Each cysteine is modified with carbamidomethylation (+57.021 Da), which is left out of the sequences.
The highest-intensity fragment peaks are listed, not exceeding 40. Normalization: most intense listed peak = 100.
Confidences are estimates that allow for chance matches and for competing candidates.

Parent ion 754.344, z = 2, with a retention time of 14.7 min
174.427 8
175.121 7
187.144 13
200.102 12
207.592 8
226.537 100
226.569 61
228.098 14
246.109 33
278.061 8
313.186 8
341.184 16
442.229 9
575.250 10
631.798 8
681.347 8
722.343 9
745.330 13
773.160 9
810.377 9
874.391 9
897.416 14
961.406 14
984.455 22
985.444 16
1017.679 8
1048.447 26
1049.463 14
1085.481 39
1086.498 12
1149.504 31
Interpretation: SGTLTSSETAHNM[+15.9949]R - 0.99
Chemical formula: C58H98N20O25S; Calculated mass: 1506.6733 Da; Intensity explained: 43%; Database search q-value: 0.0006; Observed mass: 1506.673 Da; Stretches of unproven order: S1-T3, T9-M13
Ions assigned: y1 +R at 175.121; y6 at 745.330; y7 +E at 874.391; y8 +S at 961.406; y9 +S at 1048.447; y10 +T at 1149.504; y10 2+ at 575.250; y11 2+ +L at 631.798; b3 +SGT at 246.109; y6-CH4SO at 681.347; y8-CH4SO at 897.416; y9-CH4SO at 984.455; b3-H2O at 228.098; b4-H2O at 341.184; b5-H2O at 442.229; precursor-CH4SO 2+ at 722.343

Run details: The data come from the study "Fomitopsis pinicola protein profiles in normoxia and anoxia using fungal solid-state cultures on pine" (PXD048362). The material is from Fomitopsis pinicola. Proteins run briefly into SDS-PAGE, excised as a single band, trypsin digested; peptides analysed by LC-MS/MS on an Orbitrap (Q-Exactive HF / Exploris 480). Digest: trypsin. For these measurements the instrument was Orbitrap Exploris 480.